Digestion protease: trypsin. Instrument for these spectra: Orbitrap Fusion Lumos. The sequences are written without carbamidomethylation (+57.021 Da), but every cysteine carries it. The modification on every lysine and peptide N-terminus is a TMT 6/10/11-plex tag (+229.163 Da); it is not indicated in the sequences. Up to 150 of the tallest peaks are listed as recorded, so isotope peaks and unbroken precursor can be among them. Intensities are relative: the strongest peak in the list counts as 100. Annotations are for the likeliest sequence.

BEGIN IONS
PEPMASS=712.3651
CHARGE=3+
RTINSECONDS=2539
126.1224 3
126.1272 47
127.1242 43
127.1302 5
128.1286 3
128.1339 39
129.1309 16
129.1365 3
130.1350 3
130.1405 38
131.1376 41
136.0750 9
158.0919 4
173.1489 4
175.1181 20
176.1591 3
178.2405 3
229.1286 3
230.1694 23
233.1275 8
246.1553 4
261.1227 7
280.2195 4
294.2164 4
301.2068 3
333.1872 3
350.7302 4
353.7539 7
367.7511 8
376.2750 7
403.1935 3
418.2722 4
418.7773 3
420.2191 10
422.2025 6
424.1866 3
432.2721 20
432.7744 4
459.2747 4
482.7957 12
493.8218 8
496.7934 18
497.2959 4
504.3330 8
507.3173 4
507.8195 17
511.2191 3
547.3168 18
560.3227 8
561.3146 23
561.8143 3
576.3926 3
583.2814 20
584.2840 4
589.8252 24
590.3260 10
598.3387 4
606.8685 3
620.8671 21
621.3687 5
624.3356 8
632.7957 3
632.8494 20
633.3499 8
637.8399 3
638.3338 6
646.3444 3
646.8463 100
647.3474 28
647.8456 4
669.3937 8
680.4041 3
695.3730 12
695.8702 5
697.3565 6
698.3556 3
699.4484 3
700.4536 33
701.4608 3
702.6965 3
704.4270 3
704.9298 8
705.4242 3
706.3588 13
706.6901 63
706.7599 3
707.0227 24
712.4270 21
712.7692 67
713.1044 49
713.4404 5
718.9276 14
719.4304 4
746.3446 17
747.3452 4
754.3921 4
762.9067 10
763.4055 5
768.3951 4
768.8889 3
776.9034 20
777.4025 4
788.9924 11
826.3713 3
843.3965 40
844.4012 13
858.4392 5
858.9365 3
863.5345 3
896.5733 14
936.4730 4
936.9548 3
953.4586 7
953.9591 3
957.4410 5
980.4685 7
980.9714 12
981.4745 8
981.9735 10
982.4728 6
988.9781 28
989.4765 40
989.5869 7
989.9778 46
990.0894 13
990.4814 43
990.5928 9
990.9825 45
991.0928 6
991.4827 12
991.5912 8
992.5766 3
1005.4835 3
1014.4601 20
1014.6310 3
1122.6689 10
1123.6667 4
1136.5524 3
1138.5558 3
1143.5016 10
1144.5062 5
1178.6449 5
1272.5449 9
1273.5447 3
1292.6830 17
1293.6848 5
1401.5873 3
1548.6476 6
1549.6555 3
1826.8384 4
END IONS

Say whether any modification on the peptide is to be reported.
None to report.

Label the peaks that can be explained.
| m/z | ion |
|---|---|
| 126.1224 | reporter ion |
| 126.1272 | reporter ion |
| 127.1242 | reporter ion |
| 127.1302 | reporter ion |
| 128.1286 | reporter ion |
| 128.1339 | reporter ion |
| 129.1309 | reporter ion |
| 129.1365 | reporter ion |
| 130.1350 | reporter ion |
| 130.1405 | reporter ion |
| 131.1376 | reporter ion |
| 136.0750 | immonium Y |
| 158.0919 | y1-17 |
| 175.1181 | y1 |
| 229.1286 | y2-17 |
| 230.1694 | whole tag |
| 233.1275 | int(PY-28) |
| 246.1553 | y2 |
| 261.1227 | int(PY) |
| 294.2164 | b1^2 |
| 333.1872 | y3 |
| 367.7511 | b2^2 |
| 403.1935 | y4-17 |
| 420.2191 | y4 |
| 422.2025 | y7^2 |
| 424.1866 | int(PYY) |
| 432.2721 | b3^2 |
| 432.7744 | b3^2 13C |
| 496.7934 | b4^2 |
| 497.2959 | b4^2 13C |
| 511.2191 | int(PYYS) |
| 561.3146 | b5^2 |
| 561.8143 | b5^2 13C |
| 583.2814 | y5 |
| 584.2840 | y5 13C |
| 589.8252 | b6^2 |
| 590.3260 | b6^2 13C |
| 637.8399 | b7-18^2 |
| 638.3338 | b7-17^2 |
| 646.8463 | b7^2 |
| 647.3474 | b7^2 13C |
| 647.8456 | b7^2 13C2 |
| 695.3730 | b8^2 |
| 695.8702 | b8^2 13C |
| 706.3588 | parent-18^3 |
| 706.6901 | parent-17^3 |
| 707.0227 | parent-17^3 13C |
| 746.3446 | y6 |
| 747.3452 | y6 13C |
| 768.3951 | b9-17^2 |
| 776.9034 | b9^2 |
| 777.4025 | b9^2 13C |
| 826.3713 | y7-17 |
| 843.3965 | y7 |
| 844.4012 | y7 13C |
| 858.4392 | b10^2 |
| 858.9365 | b10^2 13C |
| 863.5345 | b3 |
| 936.9548 | b12-17^2 |
| 957.4410 | y8 |
| 992.5766 | b4 |
| 1014.4601 | y9 |
| 1143.5016 | y10 |
| 1144.5062 | y10 13C |
| 1178.6449 | b6 |
| 1272.5449 | y11 |
| 1273.5447 | y11 13C |
| 1292.6830 | b7 |
| 1293.6848 | b7 13C |
| 1401.5873 | y12 |
| 1548.6476 | y13 |
| 1549.6555 | y13 13C |

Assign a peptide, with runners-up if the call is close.
KFEEEGNPYYSSAR, almost certain
Another precursor seems to contribute: ASATPKPEPVPVQK/3 at m/z 712.77, with y1 376.2750, b3 459.2747, y2 504.3330, b4 560.3227, y4 700.4536, y6 896.5733, b6 1014.6310, y8 1122.6689